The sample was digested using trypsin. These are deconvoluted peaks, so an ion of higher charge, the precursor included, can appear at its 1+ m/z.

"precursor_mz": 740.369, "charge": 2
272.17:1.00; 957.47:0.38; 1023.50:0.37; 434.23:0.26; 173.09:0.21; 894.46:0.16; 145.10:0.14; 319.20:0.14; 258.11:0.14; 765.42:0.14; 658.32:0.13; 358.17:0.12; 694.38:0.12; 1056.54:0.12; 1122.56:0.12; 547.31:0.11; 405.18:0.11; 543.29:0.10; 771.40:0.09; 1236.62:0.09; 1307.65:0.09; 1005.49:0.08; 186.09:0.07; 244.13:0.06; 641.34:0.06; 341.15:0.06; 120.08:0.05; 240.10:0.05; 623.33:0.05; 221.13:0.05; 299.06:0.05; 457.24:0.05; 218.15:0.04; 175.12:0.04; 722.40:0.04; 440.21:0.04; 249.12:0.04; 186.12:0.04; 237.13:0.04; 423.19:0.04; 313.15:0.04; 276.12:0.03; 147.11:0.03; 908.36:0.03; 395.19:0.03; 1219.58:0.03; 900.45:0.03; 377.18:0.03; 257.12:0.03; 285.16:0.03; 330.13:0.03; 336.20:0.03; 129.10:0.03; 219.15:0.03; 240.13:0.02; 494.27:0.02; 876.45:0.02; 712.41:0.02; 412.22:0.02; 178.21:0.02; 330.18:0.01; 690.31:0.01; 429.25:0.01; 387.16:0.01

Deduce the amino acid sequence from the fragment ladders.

The precursor at m/z 740.369, charge 2+, has a neutral mass of 1478.723 Da.

From the C-terminus, the y series, with water plus one proton (19.018) as its origin:
y1 147.11: +128.09 = K
y2 218.15: +71.04 = A
y3 319.20: +101.05 = T
y4 434.23: +115.03 = perhaps D
y5 547.31: +113.08 = L/I
y6 694.38: +147.07 = F
y7 765.42: +71.04 = A
y8 894.46: +129.04 = E
y9 1023.50: +129.04 = E
y10 1122.56: +99.06 = V
y11 1236.62: +114.06 = N
y12 1307.65: +71.03 = A
Between the last y ion and the whole peptide (MH+): 172.08 = a mass that would fit A + T

b series (read from the N-terminus; start 1.007, a proton):
b2 173.09: +172.08 = a mass that would fit A + T
b3 244.13: +71.04 = A
b4 358.17: +114.04 = N
b5 457.24: +99.07 = V

Partial sequence: [172.08]ANVEEAFL[115.03]TAK. Each L may be isoleucine.

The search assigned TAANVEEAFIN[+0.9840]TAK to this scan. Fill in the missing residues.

TA accounts for the 172.08 gap (calc. 172.085).
N[+0.9840] accounts for the 115.03 gap (calc. 115.027).
Peptide mass: 1478.725 Da (calculated).

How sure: high
Fragment assignments: Imm-F (120.08) | y1-H2O (129.10) | a2 (145.10) | y1 (147.11) | b2 (173.09) | internal AN (186.09) | y2 (218.15) | b3 (244.13) | internal AAN (257.12) | internal ANV (285.16) | y3 (319.20) | internal EEA (330.13) | a4 (330.18) | b4-NH3 (341.15) | b4 (358.17) | y4 (434.23) | b5-NH3 (440.21) | b5 (457.24) | y5 (547.31) | y6 (694.38) | y7 (765.42) | y8-H2O (876.45) | y8 (894.46) | y9-H2O (1005.49) | y9 (1023.50) | y10 (1122.56) | y11-NH3 (1219.58) | y11 (1236.62) | y12 (1307.65)